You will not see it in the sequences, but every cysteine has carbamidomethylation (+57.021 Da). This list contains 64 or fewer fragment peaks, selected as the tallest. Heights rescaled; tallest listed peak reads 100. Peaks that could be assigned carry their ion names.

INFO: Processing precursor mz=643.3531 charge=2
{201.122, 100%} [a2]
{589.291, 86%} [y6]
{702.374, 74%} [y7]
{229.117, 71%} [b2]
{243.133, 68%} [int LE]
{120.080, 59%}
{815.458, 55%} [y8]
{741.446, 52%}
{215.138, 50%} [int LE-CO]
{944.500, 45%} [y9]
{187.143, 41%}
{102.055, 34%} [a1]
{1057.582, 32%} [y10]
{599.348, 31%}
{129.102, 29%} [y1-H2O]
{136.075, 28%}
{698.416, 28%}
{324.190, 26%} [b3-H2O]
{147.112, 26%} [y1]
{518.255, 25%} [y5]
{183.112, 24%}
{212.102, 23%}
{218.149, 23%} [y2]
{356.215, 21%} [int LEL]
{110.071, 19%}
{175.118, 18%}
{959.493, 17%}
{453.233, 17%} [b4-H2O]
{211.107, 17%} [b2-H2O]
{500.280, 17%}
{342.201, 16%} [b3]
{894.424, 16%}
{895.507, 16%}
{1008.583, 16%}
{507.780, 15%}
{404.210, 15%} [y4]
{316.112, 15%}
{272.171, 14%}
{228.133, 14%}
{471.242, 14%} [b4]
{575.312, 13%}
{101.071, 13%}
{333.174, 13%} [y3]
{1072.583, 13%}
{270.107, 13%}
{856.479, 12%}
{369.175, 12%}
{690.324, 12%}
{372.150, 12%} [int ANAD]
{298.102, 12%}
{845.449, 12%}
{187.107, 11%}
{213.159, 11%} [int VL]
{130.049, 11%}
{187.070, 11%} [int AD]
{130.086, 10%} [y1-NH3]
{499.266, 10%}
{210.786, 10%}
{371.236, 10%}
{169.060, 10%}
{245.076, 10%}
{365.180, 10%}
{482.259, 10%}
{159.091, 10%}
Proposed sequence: EVLELIANADAK
P(correct): 99%
Alternative assignments: none
Modifications: none; Elemental formula: C56H96N14O20; Theoretical neutral mass: 1284.6925 Da; Backbone bonds with an ion: 10 of 11; Measured neutral mass: 1284.692 Da; Order taken from the database: E1-V2

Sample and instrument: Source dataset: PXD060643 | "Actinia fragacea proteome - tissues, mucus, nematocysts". The sample is from Actinia fragacea. The sample: extract: SDT buffer protein extract, trypsin digest. Enzyme used for proteolysis: trypsin. Recorded with HCD fragmentation (instrument: Q Exactive HF).